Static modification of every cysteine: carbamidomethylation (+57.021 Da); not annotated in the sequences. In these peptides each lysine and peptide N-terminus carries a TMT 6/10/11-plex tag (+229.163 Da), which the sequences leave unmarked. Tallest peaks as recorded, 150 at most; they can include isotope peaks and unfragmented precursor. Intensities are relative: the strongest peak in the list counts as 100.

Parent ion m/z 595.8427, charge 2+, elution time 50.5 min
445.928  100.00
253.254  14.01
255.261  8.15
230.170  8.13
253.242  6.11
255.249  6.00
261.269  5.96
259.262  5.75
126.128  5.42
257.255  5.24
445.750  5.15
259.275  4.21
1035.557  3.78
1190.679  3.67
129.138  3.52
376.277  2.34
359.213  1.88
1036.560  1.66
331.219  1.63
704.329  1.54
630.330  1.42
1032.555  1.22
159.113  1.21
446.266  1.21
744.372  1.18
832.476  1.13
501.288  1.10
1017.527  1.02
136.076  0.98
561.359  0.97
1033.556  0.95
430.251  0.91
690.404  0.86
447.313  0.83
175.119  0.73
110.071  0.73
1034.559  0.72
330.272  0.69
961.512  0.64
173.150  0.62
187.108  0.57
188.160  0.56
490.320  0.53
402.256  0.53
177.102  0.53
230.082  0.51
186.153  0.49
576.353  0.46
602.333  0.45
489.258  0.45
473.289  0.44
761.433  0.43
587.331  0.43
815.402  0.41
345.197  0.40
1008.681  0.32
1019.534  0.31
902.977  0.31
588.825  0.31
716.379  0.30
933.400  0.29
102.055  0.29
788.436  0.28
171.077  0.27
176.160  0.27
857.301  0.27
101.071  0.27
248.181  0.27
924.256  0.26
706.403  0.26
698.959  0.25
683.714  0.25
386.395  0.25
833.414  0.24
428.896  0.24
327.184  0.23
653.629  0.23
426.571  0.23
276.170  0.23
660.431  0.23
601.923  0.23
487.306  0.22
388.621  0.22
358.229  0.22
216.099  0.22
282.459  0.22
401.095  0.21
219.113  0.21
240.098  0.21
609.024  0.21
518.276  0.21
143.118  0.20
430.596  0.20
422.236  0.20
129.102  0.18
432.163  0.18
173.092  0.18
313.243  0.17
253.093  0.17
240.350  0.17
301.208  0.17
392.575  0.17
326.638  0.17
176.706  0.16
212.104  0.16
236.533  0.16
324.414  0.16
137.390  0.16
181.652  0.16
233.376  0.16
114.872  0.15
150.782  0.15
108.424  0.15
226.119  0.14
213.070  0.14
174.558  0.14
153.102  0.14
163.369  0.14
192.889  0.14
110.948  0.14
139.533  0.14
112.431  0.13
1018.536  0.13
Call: EAAENAK
Match probability: 90%
Modified residues: only the fixed ones
Bonds covered: 6 of 6
Measured neutral mass: 1189.671 Da
Marked peaks: 102.06 Imm-E | 126.13 reporter ion | 129.14 reporter ion | 230.17 intact tag | 331.22 a1 | 359.21 b1 | 376.28 y1 | 402.26 a2 | 430.25 b2 | 447.31 y2 | 473.29 a3 | 501.29 b3 | 561.36 y3 | 587.33 p-17^2+ | 602.33 a4 | 630.33 b4 | 690.40 y4 | 716.38 a5 | 744.37 b5 | 761.43 y5 | 832.48 y6 | 1190.68 p

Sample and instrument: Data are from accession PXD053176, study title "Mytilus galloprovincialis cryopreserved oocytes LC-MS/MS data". The sample derives from Mytilus galloprovincialis. Recorded for this sample: material: oocytes; multiplexed conditions: seawater control, DMSO 1.5 M, ethylene glycol 1.5 M, each cryoprotectant with flash freezing or monitored slow freezing; fraction: 1. Protease used: trypsin. Spectra were acquired on LTQ Orbitrap Elite.